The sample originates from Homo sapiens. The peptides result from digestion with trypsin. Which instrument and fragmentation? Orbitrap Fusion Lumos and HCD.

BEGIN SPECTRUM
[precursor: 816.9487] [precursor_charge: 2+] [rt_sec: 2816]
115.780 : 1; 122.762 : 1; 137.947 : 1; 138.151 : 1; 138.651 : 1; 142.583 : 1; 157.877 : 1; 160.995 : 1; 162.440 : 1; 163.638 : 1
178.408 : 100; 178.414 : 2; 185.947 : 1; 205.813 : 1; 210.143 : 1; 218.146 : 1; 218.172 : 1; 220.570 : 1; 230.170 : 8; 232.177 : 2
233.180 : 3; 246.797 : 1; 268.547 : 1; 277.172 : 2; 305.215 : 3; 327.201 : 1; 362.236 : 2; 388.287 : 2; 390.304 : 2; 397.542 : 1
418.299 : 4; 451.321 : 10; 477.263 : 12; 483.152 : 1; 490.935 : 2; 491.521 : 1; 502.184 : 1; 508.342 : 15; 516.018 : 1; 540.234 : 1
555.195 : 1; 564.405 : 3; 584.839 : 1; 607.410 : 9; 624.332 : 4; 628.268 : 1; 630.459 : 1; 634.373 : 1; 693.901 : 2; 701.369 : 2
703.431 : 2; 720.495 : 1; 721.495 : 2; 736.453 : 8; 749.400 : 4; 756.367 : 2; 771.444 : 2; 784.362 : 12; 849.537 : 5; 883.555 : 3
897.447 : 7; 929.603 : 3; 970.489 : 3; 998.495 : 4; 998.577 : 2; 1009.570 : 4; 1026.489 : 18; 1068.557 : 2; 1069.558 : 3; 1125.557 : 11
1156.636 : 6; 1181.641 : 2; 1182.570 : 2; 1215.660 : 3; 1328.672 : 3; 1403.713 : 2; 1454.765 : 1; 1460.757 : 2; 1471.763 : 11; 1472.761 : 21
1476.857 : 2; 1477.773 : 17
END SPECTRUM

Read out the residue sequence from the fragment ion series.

The precursor at m/z 816.9487, charge 2+, has a neutral mass of 1631.883 Da.

Series: y; read from: C-terminus; start: water plus a proton (19.018):
y1 451.321: +432.303 = K(+304.21)
y2 508.342: +57.021 = G
y3 607.410: +99.068 = V
y4 736.453: +129.043 = E
y5 849.537: +113.084 = L/I
y6 1009.570: +160.033 = C(+57.02)
y7 1156.636: +147.066 = F
Spacing between the final y ion and MH+: 476.25 = a gap (could be D + G, after taking off the terminal +304.21, in either order)

The b ladder begins at 1.007 (a proton) and is read from the N-terminus:
b1 362.236: +361.229 = G with the terminal +304.21
b2 477.263: +115.027 = D
b3 624.332: +147.069 = F
b4 784.362: +160.030 = C(+57.02)
b5 897.447: +113.085 = L/I
b6 1026.489: +129.042 = E
b7 1125.557: +99.068 = V
b8 1182.570: +57.013 = G
Beyond the last b ion, up to the whole peptide (MH+, less water): 432.31 = K(+304.21)

Calculated mass 1631.884 Da; matched peptide [+304.2071]-GDFC[+57.0215]IEVGK[+304.2071]. The mass differences alone cannot distinguish L from I.

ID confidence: high, 99%
Ion assignments:
305.215,whole tag
362.236,b1
451.321,y1
477.263,b2
508.342,y2
607.410,y3
624.332,b3
736.453,y4
756.367,a4
784.362,b4
849.537,y5
897.447,b5
998.495,a6
1009.570,y6
1026.489,b6
1125.557,b7
1156.636,y7
1182.570,b8
Further peaks fit a co-eluting peptide: [+304.2071]-LSEDYGVLK[+304.2071], 2+, precursor 816.48. Ions: y2 564.405, b3 634.373, y4 720.495, b4 749.400, y5 883.555, b7 1068.557, b8 1181.641